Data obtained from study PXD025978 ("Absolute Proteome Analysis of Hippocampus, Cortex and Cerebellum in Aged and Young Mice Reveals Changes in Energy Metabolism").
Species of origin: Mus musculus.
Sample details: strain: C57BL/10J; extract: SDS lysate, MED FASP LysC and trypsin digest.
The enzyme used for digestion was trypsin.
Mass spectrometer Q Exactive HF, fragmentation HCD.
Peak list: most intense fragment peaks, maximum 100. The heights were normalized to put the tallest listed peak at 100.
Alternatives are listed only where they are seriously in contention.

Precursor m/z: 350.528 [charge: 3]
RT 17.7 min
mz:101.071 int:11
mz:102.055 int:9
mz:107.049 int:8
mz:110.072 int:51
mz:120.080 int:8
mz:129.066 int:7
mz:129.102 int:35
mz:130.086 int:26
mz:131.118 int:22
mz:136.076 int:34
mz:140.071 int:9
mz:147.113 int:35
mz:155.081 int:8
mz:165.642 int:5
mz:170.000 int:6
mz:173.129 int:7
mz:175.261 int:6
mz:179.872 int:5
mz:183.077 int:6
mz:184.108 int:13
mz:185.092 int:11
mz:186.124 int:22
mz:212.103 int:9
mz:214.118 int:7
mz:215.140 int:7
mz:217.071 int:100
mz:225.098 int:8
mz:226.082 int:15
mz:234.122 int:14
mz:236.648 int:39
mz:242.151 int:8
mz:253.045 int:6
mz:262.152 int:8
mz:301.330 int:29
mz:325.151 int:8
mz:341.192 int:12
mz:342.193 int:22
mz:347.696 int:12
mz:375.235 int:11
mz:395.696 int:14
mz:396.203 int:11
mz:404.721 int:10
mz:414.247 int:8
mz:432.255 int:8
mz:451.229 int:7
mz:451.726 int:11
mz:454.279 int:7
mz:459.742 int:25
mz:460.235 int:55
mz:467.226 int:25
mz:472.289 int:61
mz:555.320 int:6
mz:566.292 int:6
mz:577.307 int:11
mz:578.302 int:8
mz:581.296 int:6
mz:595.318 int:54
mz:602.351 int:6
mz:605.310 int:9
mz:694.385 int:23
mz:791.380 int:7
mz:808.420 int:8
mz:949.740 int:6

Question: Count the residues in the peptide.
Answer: It contains 8 residues.

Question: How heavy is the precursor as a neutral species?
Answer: From (m/z − 1.00728) × 3 we get 1048.562 Da.

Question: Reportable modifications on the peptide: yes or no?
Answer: None.

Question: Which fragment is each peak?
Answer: y1 (147.113), y3 (432.255), y4 (595.318), y5 (694.385), y5^2 (347.696), y6 (808.420), y6^2 (404.721), b2 (242.151), y1-H2O (129.102), y1-NH3 (130.086), y3-H2O (414.247), y4-H2O (577.307), y6-NH3^2 (396.203), y7-H2O^2 (459.742), y7-NH3^2 (460.235), immonium Q (101.071), immonium E (102.055), immonium Y (136.076)

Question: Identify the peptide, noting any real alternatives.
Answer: LQNVYREK
ID confidence: 98%
Runners-up: none in contention

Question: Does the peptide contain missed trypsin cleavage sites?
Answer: 1 missed, following R6.

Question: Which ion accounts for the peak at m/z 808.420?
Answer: Identity of m/z 808.420: y6 - the last 6 residues (NVYREK), charge 1+.

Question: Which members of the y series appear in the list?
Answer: y1, y3, y4, y5 and y6.

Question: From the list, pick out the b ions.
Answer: b2.